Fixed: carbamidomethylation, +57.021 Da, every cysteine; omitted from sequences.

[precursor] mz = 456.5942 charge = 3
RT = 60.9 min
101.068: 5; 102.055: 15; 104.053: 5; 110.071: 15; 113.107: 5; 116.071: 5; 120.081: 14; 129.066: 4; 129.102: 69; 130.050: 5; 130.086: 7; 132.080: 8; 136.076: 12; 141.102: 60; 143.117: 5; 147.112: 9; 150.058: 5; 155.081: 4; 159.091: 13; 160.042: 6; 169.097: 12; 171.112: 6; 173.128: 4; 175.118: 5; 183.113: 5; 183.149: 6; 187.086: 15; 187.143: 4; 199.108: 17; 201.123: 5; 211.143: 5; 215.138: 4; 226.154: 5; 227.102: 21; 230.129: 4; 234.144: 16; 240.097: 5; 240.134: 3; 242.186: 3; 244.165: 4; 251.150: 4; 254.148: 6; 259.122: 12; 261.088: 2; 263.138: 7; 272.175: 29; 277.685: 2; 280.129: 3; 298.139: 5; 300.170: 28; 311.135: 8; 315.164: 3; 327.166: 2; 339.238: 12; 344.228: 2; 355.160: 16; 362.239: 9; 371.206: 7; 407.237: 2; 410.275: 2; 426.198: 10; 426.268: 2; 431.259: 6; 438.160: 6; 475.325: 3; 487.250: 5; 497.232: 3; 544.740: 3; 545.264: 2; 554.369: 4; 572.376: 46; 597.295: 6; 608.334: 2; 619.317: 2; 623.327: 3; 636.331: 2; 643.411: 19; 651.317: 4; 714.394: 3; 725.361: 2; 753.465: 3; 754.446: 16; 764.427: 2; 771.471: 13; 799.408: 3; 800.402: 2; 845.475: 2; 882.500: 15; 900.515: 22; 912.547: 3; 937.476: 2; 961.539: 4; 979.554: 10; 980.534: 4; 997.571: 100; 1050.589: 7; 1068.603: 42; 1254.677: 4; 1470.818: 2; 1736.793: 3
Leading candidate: LWAPEQAPLKSK [0.99]
Precursor mass error: -0.1 ppm; Share of listed intensity explained: 71%; Backbone bonds with an ion: 11 of 11; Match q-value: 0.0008; Protein's organism: Mus musculus; Measured neutral mass: 1366.761 Da; Residues whose order the peaks leave open: none
Marked peaks:
mz,ion
997.57,y9+
129.10,y1-H2O+
141.10,int. AP-CO
572.38,y5+
1068.60,y10+
272.18,a2+
300.17,b2+
900.52,y8+
227.10,int. PE
643.41,y6+
199.11,int. PE-CO
355.16,int. PEQ
234.14,y2+
754.45,y7-NH3+
102.06,E immonium
882.50,y8-H2O+
771.47,y7+
159.09,W immonium
339.24,int. PLK
169.10,int. AP
426.20,int. APEQ
979.55,y9-H2O+
147.11,y1+
362.24,y3+
371.21,b3+
1050.59,y10-H2O+
130.09,y1-NH3+
183.15,int. PL-CO
211.14,int. PL
298.14,int. APE
554.37,y5-H2O+
980.53,y9-NH3+
1254.68,y11+
753.47,y7-H2O+
475.33,y4+
280.13,int. APE-H2O
242.19,int. LK
426.27,int. PLKS
277.69,y5-H2O++
725.36,b6+
636.33,int. PEQAPL
410.28,int. APLK
344.23,y3-H2O+

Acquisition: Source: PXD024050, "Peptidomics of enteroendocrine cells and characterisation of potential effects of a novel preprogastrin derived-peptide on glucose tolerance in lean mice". Source species: Mus musculus. Protease digestion: not performed. Data were collected on Q Exactive.